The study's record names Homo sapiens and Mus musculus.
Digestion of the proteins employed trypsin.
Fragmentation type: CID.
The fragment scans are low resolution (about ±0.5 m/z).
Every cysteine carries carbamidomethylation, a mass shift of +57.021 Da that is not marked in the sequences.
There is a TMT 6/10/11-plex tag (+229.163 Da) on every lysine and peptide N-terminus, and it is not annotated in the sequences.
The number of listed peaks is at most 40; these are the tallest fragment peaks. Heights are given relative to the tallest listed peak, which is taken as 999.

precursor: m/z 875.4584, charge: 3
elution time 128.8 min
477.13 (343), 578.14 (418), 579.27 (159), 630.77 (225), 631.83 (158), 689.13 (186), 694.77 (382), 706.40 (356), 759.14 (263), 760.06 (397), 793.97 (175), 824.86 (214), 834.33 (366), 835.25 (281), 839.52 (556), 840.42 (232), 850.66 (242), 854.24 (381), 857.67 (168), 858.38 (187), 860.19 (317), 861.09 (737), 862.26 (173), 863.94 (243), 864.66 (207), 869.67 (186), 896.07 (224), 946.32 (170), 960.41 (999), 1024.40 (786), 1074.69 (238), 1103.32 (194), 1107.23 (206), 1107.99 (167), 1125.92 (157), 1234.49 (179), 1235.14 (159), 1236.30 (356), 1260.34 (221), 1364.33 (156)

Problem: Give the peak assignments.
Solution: b13^2+ = 960.41, b14^2+ = 1024.40, b11^2+ = 839.52, y3 = 578.14, b9^2+ = 694.77, y5 = 834.33, y8 = 1236.30, y4 = 706.40, y2 = 477.13, b10^2+ = 759.14, b15^2+ = 1074.69, b8^2+ = 630.77, b12^2+ = 896.07, b8 = 1260.34, y7 = 1107.23, y4-NH3 = 689.13, y3 iso1 = 579.27, y9 = 1364.33

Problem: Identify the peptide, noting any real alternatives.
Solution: {"MRDCELLLQECIQQTTK": 0.99}

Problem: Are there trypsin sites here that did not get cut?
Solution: 1, on the C-terminal side of R2.

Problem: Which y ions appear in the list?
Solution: y2, y3, y4, y5, y7, y8 and y9.